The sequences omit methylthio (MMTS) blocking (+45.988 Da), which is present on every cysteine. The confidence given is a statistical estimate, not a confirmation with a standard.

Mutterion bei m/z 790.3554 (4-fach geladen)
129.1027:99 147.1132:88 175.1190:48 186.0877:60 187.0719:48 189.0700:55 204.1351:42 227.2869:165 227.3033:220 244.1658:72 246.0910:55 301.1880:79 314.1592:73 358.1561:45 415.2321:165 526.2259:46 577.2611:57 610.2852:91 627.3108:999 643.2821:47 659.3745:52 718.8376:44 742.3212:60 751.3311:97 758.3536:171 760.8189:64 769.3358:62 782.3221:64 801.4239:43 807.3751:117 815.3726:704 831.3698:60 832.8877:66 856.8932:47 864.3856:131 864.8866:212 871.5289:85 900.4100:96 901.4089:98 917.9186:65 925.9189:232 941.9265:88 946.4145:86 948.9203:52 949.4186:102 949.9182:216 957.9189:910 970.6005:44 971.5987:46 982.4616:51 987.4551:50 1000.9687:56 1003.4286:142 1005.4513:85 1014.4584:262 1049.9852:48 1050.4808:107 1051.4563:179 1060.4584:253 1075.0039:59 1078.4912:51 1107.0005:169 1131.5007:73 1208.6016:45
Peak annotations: 147.1132 y1 +K | 244.1658 y2 +P | 301.1880 y3 +G | 415.2321 y4 +N | 627.3108 y6 +PD | 314.1592 y6++ | 758.3536 y7 +M | 815.3726 y8 +G | 946.4145 y9 +M | 1003.4286 y10 +G | 1060.4584 y11 +G | 1131.5007 y12 +A | 751.3311 y29++++ | 1051.4563 b9 | 526.2259 b9++ | 643.2821 b11++ +PH | 807.3751 b14++ +SQL | 864.8866 b15++ +D | 900.4100 b16++ +A | 957.9189 b17++ +D | 1014.4584 b18++ +L | 1049.9852 b19++ +A | 1078.4912 b20++ +G | 1107.0005 b21++ +G | 129.1027 y1-H2O | 610.2852 y6-NH3 | 987.4551 b9-CH4SO | 742.3212 b13-NH3++ | 948.9203 b17-H2O++ | 1005.4513 b18-H2O++ | 186.0877 GQ internal | 187.0719 DA internal | 189.0700 GM internal | 246.0910 NM internal | 949.4186 b17-H2O++ isotope | 949.9182 b17-H2O++ 2nd isotope | 1050.4808 b19++ isotope
Peptide matches:
1. RVNMM[Oxidation]M[Oxidation]GQAPHSQLDADLAGGMGMPDNGPK 35%
2. RVNM[Oxidation]MM[Oxidation]GQAPHSQLDADLAGGMGMPDNGPK 35%
3. RVNM[Oxidation]M[Oxidation]MGQAPHSQLDADLAGGMGMPDNGPK 30%

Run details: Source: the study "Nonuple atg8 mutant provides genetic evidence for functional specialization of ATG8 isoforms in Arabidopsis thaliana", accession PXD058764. The analysed material came from Arabidopsis thaliana. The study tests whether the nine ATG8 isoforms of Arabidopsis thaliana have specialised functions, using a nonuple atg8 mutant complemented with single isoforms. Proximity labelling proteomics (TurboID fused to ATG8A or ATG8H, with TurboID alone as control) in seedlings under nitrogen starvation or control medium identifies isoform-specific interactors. Conditions of this sample: strain: Col-0; material: seedlings, 7-day-old; extract: streptavidin pull-down of biotinylated proteins, on-bead trypsin digest. The proteins had been digested by trypsin. Measured on Orbitrap Exploris 480 (HCD).